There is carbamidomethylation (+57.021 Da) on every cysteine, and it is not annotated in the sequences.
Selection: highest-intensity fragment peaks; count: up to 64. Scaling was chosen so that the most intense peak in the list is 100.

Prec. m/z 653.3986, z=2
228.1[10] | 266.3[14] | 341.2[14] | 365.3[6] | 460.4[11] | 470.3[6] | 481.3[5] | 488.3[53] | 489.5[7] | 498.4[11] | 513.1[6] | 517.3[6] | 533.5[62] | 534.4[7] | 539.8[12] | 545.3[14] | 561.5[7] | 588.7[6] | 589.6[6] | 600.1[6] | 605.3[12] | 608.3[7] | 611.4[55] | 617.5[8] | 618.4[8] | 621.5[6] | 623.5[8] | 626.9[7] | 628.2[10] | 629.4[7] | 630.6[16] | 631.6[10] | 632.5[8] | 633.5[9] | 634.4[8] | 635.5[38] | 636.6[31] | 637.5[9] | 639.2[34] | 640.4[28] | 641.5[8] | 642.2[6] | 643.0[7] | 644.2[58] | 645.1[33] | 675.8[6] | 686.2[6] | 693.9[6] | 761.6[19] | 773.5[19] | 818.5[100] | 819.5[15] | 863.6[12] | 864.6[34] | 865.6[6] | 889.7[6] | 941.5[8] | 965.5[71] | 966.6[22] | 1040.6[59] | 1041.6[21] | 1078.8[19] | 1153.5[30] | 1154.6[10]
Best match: GAVLFGLDPAVIK[+6.0201] [confident]
Calculated mass: 1304.7800 Da; Precursor error: +2.1 ppm; Intensity explained: 57%; Backbone bonds with an ion: 8 of 12; Source protein: Heat shock 70 kDa protein 12A (Hspa12a, Q8K0U4); Organism: Mus musculus
Marked peaks:
- 818.5: y8
- 965.5: y9
- 533.5: y5
- 1040.6: b11
- 644.2: precursor-H2O(2+)
- 488.3: b5
- 1153.5: b12
- 966.6: y9 13C
- 1041.6: b11 13C
- 761.6: y7
- 1078.8: y10
- 773.5: b8
- 819.5: y8 13C
- 545.3: b6
- 341.2: b4
- 266.3: y2
- 539.8: y10(2+)
- 460.4: a5
- 1154.6: b12 13C
- 228.1: b3
- 941.5: b10
- 534.4: y5 13C
- 517.3: a6
- 365.3: y3
- 470.3: b5-H2O

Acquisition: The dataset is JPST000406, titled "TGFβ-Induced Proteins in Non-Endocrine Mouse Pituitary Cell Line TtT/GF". Species: Mus musculus. Conditions of this sample: strain: TtT/GF; material: cultured cells; silac mix: vehicle (light) and SB431542 TGFβ receptor I inhibitor (heavy); fraction: fraction 20. For digestion, trypsin was used. The mass spectrometer was LTQ Orbitrap. The fragment scans are low resolution (about ±0.5 m/z).